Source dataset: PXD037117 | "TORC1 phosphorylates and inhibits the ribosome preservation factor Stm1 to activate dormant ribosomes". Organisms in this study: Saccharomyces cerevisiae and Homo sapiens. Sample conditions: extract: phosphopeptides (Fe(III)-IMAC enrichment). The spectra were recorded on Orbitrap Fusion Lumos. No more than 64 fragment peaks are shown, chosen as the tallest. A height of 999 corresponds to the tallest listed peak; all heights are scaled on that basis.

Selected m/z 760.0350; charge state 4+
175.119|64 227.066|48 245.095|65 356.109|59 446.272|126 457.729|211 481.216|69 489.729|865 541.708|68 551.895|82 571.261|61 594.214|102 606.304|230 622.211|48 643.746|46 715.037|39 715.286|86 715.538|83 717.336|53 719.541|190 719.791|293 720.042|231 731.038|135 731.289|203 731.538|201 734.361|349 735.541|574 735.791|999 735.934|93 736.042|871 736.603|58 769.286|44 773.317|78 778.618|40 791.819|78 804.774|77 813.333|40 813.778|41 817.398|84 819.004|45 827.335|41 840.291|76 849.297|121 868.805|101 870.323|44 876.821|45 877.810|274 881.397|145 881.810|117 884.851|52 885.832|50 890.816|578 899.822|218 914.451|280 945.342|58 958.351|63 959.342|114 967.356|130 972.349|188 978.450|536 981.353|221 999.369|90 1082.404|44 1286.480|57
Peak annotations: no ion series assigned
Assignment: unknown
Observed mass: 3036.111 Da